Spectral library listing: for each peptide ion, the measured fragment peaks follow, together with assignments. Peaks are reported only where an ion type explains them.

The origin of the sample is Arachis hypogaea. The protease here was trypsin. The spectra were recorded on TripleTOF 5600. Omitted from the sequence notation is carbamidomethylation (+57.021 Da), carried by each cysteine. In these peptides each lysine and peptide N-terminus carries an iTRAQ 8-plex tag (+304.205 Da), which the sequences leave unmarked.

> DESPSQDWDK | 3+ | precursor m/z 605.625
```
159.09 [80] (Imm-W)
305.21 [24] (cleaved tag)
420.23 [58] (b(1))
428.17 [16] (PSQD internal)
451.31 [100] (y(1))
549.28 [52] (b(2))
566.34 [77] (y(2))
608.31 [21] (a(3))
618.31 [43] (b(3)-H2O)
636.31 [99] (b(3))
752.43 [20] (y(3))
820.39 [22] (b(5))
1063.50 [16] (b(7))
```
How sure: secure

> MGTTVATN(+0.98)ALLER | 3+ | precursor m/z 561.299
```
175.12 [89] (y(1))
305.21 [43] (cleaved tag)
436.25 [71] (b(1))
493.29 [29] (b(2))
576.31 [30] (b(3)-H2O)
594.31 [31] (b(3))
601.36 [100] (y(5))
677.36 [52] (b(4)-H2O)
695.37 [59] (b(4))
716.38 [57] (y(6))
817.44 [57] (y(7))
870.44 [38] (y(8)-H2O)
888.49 [29] (y(8))
```
How sure: secure